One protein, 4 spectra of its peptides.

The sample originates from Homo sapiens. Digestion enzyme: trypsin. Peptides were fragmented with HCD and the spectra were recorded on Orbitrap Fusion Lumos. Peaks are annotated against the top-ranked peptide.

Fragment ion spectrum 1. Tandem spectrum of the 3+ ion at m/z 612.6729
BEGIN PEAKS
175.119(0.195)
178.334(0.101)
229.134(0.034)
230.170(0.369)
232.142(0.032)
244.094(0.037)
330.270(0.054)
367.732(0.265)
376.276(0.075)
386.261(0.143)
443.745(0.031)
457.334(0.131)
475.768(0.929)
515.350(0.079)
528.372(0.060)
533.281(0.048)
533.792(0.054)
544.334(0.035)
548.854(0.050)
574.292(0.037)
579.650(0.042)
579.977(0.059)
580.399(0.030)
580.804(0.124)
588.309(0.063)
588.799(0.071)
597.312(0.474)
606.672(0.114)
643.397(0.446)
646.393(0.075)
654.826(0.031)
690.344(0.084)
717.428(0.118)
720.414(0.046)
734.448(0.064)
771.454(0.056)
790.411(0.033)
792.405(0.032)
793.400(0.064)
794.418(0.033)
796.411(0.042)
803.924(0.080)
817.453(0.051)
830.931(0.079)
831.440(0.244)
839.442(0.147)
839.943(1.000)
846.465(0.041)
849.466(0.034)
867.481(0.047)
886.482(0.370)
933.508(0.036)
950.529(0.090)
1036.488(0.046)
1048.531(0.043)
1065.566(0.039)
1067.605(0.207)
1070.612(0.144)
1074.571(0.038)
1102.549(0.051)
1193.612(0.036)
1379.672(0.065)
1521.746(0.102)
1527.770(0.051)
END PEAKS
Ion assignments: [(175.119, "y1 +R"), (734.448, "y4 +AMK(tmt)"), (367.732, "y4²⁺"), (950.529, "y6 +SE"), (475.768, "y6²⁺"), (1065.566, "y7 +D"), (533.281, "y7²⁺"), (1193.612, "y8 +Q"), (597.312, "y8²⁺"), (654.826, "y9²⁺ +D"), (1379.672, "y10 +A"), (690.344, "y10²⁺"), (579.650, "y11³⁺ +K(tmt)"), (457.334, "b2 +VK(tmt)"), (528.372, "b3 +A"), (643.397, "b4 +D"), (771.454, "b5 +Q"), (886.482, "b6 +D"), (443.745, "b6²⁺"), (1102.549, "b8 +SE"), (831.440, "b11²⁺ +AMK(tmt)"), (515.350, "y2-NH3"), (646.393, "y3-NH3"), (717.428, "y4-NH3"), (846.465, "y5-NH3"), (933.508, "y6-NH3"), (1048.531, "y7-NH3"), (588.309, "y8-H2O²⁺"), (588.799, "y8-NH3²⁺"), (606.672, "p-H2O³⁺"), (244.094, "DQ internal"), (230.170, "cleaved tag")]
Candidates:
  VK(tmt)ADQDSEAMK(tmt)R (99%)

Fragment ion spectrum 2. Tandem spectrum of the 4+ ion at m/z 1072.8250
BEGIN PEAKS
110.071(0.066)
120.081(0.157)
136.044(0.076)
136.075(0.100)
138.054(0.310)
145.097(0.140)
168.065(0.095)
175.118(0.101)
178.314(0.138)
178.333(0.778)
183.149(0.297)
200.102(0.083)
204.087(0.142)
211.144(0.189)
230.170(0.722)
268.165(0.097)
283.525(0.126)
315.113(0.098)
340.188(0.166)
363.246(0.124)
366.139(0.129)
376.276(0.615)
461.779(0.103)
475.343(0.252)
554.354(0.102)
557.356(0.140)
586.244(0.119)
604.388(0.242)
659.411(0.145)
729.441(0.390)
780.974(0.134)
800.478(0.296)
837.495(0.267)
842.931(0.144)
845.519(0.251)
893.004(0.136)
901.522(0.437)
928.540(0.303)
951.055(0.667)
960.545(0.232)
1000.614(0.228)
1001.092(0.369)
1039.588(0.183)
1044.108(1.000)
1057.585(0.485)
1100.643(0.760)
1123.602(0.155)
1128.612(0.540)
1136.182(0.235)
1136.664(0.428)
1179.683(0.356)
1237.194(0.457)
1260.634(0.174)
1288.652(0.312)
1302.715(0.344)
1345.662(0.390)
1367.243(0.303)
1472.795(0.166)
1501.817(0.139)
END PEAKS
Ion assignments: [(376.276, "y1 +K(tmt)"), (475.343, "y2 +V"), (604.388, "y3 +E"), (845.519, "y5 +LQ"), (960.545, "y6 +D"), (659.411, "y7²⁺ +K(tmt)"), (837.495, "y10²⁺ +NLE"), (901.522, "y11²⁺ +Q"), (951.055, "y12²⁺ +V"), (1044.108, "y14²⁺ +SV"), (1100.643, "y15²⁺ +L"), (1136.182, "y16²⁺ +A"), (1179.683, "y17²⁺ +S"), (1237.194, "y18²⁺ +D"), (1302.715, "y19²⁺ +M"), (1367.243, "y20²⁺ +E"), (729.441, "b5"), (800.478, "b6 +A"), (928.540, "b7 +Q"), (1057.585, "b8 +E"), (1128.612, "b9 +A"), (1288.652, "b10 +C(cam)"), (1345.662, "b11 +G"), (842.931, "b14²⁺ +PLE"), (893.004, "y11-NH3²⁺"), (1039.588, "b8-H2O"), (145.097, "a2"), (183.149, "PL-CO internal"), (200.102, "AQ internal"), (211.144, "PL internal"), (268.165, "GPL internal"), (315.113, "C(cam)GP internal"), (340.188, "PLE internal"), (557.356, "AQK(tmt) internal"), (230.170, "cleaved tag")]
Candidates:
  TAAQK(tmt)AQEAC(cam)GPLEMDSALSVVQNLEK(tmt)DLQEVK(tmt) (99%)

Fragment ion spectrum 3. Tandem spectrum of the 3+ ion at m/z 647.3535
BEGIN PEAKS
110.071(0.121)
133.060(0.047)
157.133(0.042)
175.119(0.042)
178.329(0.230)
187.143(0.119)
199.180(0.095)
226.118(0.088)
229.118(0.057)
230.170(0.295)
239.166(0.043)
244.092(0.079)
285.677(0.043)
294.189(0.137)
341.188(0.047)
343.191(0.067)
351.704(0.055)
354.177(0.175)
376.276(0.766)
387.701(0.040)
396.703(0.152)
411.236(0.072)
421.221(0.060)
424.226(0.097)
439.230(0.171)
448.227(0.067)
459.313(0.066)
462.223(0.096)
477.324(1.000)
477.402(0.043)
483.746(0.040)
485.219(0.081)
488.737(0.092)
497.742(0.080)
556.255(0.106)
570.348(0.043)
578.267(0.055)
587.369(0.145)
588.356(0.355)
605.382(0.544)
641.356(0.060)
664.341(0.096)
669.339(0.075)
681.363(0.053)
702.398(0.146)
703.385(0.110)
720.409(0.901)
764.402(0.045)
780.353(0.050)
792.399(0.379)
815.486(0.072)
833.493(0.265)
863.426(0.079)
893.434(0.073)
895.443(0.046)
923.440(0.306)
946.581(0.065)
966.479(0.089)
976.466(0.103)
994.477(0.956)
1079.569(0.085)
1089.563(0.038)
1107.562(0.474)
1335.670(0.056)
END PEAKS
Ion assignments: [(376.276, "y1 +K(tmt)"), (477.324, "y2 +T"), (239.166, "y2²⁺"), (605.382, "y3 +Q"), (720.409, "y4 +D"), (833.493, "y5 +L"), (946.581, "y6 +L"), (439.230, "b4"), (664.341, "b6 +PQ"), (792.399, "b7 +Q"), (396.703, "b7²⁺"), (923.440, "b8 +M"), (462.223, "b8²⁺"), (994.477, "b9 +A"), (497.742, "b9²⁺"), (1107.562, "b10 +L"), (1335.670, "b12 +LD"), (459.313, "y2-H2O"), (587.369, "y3-H2O"), (588.356, "y3-NH3"), (294.189, "y3-H2O²⁺"), (702.398, "y4-H2O"), (703.385, "y4-NH3"), (351.704, "y4-H2O²⁺"), (815.486, "y5-H2O"), (421.221, "b4-H2O"), (387.701, "b7-H2O²⁺"), (976.466, "b9-H2O"), (488.737, "b9-H2O²⁺"), (187.143, "a2"), (411.236, "a4"), (764.402, "a7"), (895.443, "a8"), (966.479, "a9"), (1079.569, "a10"), (641.356, "p-H2O³⁺"), (226.118, "PQ internal"), (229.118, "LD internal"), (244.092, "DQ internal"), (354.177, "PQQ internal"), (485.219, "PQQM internal"), (556.255, "PQQMA internal"), (669.339, "PQQMAL internal"), (110.071, "imm(H)"), (230.170, "cleaved tag")]
Candidates:
  TLSHPQQMALLDQTK(tmt) (99%)

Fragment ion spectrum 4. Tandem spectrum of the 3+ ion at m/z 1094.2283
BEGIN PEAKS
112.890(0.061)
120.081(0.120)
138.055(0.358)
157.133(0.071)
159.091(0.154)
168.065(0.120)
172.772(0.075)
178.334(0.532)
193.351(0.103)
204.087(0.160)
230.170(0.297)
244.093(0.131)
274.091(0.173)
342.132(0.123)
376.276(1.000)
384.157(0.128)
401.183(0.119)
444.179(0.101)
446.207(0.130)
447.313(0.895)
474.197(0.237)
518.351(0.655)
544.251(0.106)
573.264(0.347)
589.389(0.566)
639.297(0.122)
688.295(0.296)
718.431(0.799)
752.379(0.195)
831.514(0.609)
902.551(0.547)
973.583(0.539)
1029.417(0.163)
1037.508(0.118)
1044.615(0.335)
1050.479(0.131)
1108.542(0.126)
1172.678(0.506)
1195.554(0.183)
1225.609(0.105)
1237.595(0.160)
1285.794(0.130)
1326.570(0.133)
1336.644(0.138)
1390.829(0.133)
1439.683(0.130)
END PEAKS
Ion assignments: [(376.276, "y1 +K(tmt)"), (447.313, "y2 +A"), (518.351, "y3 +A"), (589.389, "y4 +A"), (718.431, "y5 +E"), (831.514, "y6 +I"), (902.551, "y7 +A"), (973.583, "y8 +A"), (1044.615, "y9 +A"), (1172.678, "y11 +GA"), (474.197, "b4"), (573.264, "b5 +V"), (688.295, "b6 +D"), (1029.417, "b9 +PED"), (1326.570, "b12 +PTV"), (1439.683, "b13 +I"), (244.093, "EN internal"), (342.132, "DPE internal"), (401.183, "WVD internal"), (639.297, "PEDPTV internal"), (159.091, "imm(W)"), (230.170, "cleaved tag")]
Candidates:
  GTEWVDPEDPTVIAENELLGAAAAIEAAAK(tmt) (99%)

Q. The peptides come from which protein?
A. Talin-1 (TLN1, Q9Y490).